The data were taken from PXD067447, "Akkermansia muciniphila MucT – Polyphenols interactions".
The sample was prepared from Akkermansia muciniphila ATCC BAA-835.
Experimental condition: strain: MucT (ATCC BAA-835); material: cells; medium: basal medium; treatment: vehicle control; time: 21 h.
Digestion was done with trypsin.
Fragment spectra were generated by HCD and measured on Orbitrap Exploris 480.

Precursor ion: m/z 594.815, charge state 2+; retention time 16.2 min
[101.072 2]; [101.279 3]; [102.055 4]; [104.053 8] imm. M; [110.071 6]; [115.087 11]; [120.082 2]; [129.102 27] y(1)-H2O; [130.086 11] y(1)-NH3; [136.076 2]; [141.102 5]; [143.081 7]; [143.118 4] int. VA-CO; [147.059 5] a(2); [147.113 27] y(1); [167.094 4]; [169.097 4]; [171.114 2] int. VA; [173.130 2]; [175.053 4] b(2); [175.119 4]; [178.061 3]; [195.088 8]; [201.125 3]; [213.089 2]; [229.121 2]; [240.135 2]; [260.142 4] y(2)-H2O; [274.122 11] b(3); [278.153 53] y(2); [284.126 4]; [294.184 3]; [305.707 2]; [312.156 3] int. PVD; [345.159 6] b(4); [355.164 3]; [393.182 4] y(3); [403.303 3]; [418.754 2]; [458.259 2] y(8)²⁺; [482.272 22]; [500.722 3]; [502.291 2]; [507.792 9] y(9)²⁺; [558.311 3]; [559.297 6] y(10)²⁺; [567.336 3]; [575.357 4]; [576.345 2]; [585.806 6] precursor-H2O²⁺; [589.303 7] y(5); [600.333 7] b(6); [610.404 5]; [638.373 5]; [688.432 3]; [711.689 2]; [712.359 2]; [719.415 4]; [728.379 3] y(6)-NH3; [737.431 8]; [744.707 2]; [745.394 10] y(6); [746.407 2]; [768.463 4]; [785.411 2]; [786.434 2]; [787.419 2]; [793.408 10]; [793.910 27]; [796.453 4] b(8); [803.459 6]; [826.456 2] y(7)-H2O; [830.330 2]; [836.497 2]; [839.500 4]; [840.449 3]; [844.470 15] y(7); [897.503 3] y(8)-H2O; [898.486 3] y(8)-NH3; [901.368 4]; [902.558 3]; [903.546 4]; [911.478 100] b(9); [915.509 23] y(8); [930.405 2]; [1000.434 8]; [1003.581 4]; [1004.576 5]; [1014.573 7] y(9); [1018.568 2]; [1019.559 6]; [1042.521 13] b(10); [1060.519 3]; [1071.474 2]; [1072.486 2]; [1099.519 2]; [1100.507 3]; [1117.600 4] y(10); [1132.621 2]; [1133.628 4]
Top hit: ACVAVRPVDMK
Probability: 99%
Mods: none
Elemental formula: C50H89N15O14S2
Monoisotopic mass: 1187.6155 Da
Explained intensity: 58%
Bond coverage: 9 of 10
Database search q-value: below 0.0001
Protein: Alpha-2-macroglobulin domain protein (Amuc_1565, B2ULJ9)
Residues: 467-477
Measured neutral mass: 1187.615 Da
Probably co-isolated: AAVEQRGEDDAVETVDLGDKKK [z=4] - 143.081 (b(2)) | 403.303 (y(3)) | 688.432 (y(6)) | 803.459 (y(7)) | 1003.581 (y(9)) | 1071.474 (b(10)) | 1132.621 (y(10))